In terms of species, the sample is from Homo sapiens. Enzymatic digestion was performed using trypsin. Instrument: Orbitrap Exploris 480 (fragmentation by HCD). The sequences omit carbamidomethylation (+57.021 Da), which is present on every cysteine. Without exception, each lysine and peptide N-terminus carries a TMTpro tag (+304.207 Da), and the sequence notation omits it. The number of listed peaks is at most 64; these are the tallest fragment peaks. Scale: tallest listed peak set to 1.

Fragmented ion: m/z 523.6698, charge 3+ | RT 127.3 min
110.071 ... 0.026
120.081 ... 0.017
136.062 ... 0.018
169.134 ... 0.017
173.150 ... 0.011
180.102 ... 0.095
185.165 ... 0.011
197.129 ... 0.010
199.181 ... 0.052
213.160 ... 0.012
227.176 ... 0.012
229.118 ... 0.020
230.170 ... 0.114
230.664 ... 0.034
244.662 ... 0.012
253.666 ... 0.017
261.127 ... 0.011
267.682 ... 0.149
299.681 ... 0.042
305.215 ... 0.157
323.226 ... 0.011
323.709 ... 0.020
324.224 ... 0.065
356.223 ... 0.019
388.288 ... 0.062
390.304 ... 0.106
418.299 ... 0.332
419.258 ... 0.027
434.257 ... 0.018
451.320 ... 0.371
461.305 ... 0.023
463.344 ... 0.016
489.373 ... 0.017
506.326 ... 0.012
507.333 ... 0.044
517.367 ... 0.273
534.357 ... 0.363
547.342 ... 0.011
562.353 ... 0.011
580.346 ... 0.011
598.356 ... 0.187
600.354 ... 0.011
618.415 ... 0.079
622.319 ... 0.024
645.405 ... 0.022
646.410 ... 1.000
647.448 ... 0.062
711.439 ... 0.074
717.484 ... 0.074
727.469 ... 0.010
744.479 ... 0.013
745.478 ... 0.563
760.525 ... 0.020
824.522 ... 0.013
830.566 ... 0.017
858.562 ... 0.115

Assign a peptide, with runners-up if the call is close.
IVEVLLM(+15.99)K, probability 99%

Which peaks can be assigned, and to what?
451.320 y1 +K | 598.356 y2 +M(+15.99) | 299.681 y2(2+) | 711.439 y3 +L | 356.223 y3(2+) | 824.522 y4 +L | 418.299 b1 +I | 517.367 b2 +V | 646.410 b3 +E | 745.478 b4 +V | 858.562 b5 +L | 534.357 y2-64 | 580.346 y2-18 | 267.682 y2-64(2+) | 324.224 y3-64(2+) | 760.525 y4-64 | 727.469 b4-18 | 390.304 a1 | 489.373 a2 | 618.415 a3 | 717.484 a4 | 830.566 a5 | 185.165 int(VL-28) | 199.181 int(LL-28) | 213.160 int(VL) | 227.176 int(LL) | 229.118 int(VE) | 261.127 int(LM(+15.99)) | 305.215 whole tag

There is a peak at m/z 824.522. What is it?
m/z 824.522 is assigned as y4, that is, the last 4 residues (LLMK), charge 1+.

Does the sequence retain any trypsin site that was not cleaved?
No missed sites.

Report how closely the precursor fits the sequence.
Calculated m/z 523.6696 implies an error of +0.5 ppm.

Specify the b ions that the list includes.
b1, b2, b3, b4 and b5.